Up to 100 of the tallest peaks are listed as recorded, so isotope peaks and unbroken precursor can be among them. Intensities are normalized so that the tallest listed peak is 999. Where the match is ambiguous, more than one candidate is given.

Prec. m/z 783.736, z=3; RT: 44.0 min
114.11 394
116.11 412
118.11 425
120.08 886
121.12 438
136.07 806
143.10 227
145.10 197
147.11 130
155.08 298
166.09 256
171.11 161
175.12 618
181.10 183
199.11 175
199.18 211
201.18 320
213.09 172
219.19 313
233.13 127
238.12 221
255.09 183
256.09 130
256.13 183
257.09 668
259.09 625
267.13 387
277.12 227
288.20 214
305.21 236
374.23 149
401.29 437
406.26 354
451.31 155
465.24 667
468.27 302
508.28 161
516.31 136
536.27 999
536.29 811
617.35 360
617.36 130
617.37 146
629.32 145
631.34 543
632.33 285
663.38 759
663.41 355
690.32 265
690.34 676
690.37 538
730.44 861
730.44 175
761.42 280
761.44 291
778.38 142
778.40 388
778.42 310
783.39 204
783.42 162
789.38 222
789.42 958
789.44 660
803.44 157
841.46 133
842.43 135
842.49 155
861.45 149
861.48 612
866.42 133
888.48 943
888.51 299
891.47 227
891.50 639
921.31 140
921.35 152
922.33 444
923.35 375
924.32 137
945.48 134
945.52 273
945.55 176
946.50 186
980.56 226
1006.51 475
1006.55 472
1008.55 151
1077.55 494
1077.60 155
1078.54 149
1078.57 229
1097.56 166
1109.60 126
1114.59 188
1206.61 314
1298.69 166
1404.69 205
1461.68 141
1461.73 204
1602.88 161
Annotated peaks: 175.12: y1 | 288.20: y2 | 401.29: y3 | 516.31: y4 | 663.38: y5 | 778.40: y6 | 891.50: y7 | 1006.51: y8 | 1077.55: y9 | 1206.61: y10 | 1404.69: y12 | 1461.73: y13 | 465.24: b1 | 536.29: b2 | 690.34: b4 | 789.42: b5 | 888.48: b6 | 945.52: b7 | 508.28: a2 | 238.12: internal GPT-H2O | 256.13: internal GPT | 305.21: cleaved tag | 114.11: reporter | 116.11: reporter | 118.11: reporter | 121.12: reporter
Candidate sequences:
1. [iTRAQ8plex]-C[Carbamidomethyl]APGVVGPTEADIDFDIIR, probability 0.99
Intensity explained: 36%; Species: Felis catus; Precursor neutral mass: 2348.186 Da; Residues whose order the peaks leave open: P3-G4, P8-T9

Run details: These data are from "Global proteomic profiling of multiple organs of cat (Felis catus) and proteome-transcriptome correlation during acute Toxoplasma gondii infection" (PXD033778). Organism(s): Felis catus. Sample conditions: time: 7 days post-infection. The protease used was trypsin. Measurements were performed with TripleTOF 5600 as the instrument.